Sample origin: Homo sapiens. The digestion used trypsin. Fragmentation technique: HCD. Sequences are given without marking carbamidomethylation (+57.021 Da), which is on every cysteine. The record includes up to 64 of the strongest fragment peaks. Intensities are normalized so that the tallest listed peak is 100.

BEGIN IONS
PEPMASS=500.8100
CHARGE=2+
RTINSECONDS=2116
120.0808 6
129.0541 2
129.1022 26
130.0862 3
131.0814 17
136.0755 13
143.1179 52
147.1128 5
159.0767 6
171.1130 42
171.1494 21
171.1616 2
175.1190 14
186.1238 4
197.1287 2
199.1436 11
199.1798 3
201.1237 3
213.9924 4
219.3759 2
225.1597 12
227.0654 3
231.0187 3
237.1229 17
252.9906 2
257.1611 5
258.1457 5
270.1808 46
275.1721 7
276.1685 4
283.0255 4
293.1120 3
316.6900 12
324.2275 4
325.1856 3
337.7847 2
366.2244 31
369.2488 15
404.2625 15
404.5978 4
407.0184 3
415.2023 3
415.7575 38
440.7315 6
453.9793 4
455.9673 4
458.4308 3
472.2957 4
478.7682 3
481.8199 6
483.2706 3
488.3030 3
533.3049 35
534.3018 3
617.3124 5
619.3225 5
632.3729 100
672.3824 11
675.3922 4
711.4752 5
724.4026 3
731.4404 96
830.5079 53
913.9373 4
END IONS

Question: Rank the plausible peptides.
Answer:
* GIVVVEKTR (high)

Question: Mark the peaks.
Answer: 632.37 y5, 731.44 y6, 830.51 y7, 143.12 a2, 270.18 b3, 171.11 b2, 415.76 y7++, 533.30 y4, 366.22 y6++, 171.15 int. VV-CO, 369.25 b4, 404.26 y3, 175.12 y1, 316.69 y5++, 199.14 int. VV, 258.15 int. EK, 472.30 y8++, 276.17 y2

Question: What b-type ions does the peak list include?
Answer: b2, b3 and b4.

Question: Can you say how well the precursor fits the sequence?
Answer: Compared with the calculated m/z (500.8111), the error amounts to -2.2 ppm.

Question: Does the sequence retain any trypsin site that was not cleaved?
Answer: Cleavage did not occur after K7; the total is 1.